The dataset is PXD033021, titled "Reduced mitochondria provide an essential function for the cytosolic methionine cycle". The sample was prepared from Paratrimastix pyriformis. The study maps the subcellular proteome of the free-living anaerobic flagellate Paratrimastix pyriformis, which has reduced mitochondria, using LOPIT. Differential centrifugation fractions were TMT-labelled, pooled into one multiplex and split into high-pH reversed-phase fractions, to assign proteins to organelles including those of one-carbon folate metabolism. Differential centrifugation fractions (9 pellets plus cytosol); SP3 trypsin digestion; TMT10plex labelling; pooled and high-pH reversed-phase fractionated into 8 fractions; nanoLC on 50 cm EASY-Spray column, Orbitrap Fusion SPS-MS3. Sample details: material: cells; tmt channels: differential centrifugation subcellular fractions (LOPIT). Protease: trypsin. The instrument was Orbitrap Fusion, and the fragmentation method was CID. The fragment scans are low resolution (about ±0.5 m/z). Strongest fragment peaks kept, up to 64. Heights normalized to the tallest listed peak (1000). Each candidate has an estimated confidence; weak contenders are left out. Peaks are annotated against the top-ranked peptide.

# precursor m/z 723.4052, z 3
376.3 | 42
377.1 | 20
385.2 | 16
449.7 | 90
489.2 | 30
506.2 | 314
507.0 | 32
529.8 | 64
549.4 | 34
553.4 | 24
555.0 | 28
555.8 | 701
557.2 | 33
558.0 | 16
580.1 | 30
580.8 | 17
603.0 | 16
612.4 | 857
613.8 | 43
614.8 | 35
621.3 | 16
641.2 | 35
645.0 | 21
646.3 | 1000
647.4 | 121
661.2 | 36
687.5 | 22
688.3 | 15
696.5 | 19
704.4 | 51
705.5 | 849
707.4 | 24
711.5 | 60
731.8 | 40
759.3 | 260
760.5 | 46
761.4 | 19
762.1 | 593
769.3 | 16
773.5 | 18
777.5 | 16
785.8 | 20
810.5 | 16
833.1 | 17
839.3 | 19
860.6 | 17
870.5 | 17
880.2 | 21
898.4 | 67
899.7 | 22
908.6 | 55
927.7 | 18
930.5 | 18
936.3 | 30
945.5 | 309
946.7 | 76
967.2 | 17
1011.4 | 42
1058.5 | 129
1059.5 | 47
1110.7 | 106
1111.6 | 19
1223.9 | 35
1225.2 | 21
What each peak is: b6(2+) at 449.7, b7(2+) at 506.2, y8(2+) at 529.8, y4 at 549.4, b8(2+) at 555.8, b9(2+) at 612.4, y5 at 646.3, y5 M+1 at 647.4, b10(2+) at 705.5, y6 at 759.3, y6 M+1 at 760.5, b11(2+) at 762.1, b6 at 898.4, b14-H2O(2+) at 908.6, y7 at 945.5, y7 M+1 at 946.7, b7 at 1011.4, y8 at 1058.5, y8 M+1 at 1059.5, b8 at 1110.7, b8 M+1 at 1111.6
Proposed peptide: [TMT6plex]-DVDPIELVIWLPTLC[Carbamidomethyl]R (confidence 99%)
Elemental formula: C97[13C]4H163N22[15N]O27S
Precursor error: +1.1 ppm
Matched intensity: 84%
Backbone bonds with an ion: 7 of 15
Organism: Paratrimastix pyriformis
Observed mass: 2167.194 Da
Cleavage: one end was not made by the enzyme